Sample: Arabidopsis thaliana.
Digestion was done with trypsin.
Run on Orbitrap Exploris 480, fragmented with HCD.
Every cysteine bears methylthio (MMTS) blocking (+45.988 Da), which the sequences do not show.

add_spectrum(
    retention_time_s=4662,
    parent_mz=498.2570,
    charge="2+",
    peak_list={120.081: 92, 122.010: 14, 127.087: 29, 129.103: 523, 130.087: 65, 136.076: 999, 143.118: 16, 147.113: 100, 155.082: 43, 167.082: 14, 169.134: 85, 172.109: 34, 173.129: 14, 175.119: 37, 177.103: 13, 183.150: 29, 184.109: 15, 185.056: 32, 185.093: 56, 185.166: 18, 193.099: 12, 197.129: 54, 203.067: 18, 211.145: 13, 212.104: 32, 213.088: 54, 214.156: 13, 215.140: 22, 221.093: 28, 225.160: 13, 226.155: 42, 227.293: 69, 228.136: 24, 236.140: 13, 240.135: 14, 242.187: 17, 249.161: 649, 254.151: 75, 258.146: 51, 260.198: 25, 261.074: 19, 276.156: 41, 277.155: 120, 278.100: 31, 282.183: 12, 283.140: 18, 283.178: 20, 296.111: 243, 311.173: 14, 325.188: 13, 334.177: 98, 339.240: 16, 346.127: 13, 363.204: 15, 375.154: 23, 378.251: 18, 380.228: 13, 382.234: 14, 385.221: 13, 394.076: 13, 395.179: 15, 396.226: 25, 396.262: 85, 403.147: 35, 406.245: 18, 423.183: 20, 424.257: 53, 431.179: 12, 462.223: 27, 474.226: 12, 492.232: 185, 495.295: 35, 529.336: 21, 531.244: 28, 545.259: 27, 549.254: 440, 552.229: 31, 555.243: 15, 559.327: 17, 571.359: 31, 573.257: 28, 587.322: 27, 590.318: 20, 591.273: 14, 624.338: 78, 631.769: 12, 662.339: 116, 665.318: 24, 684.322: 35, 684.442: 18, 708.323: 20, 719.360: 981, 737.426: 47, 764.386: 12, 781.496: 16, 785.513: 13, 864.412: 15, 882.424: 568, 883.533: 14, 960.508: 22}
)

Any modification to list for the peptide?
The answer is no.

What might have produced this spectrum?
1) IYGLGPVCK (confidence 99%)

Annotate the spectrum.
mz,ion
147.113,y1+
296.111,y2+
395.179,y3+
492.232,y4+
549.254,y5+
662.339,y6+
719.360,y7+
882.424,y8+
277.155,b2+
334.177,b3+
129.103,y1-H2O+
130.087,y1-NH3+
278.100,y2-H2O+
249.161,a2+
127.087,internal GP-CO
155.082,internal GP
169.134,internal PV-CO
193.099,internal YG-CO
197.129,internal PV
221.093,internal YG
228.136,internal GLG
254.151,internal GPV
325.188,internal GLGP
346.127,internal PVC
403.147,internal GPVC
136.076,imm. Y

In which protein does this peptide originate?
Flavone 3'-O-methyltransferase 1 (OMT1, Q9FK25), residues 103 to 111; number of other genes with the same peptide: 1.

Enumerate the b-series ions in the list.
b2 and b3.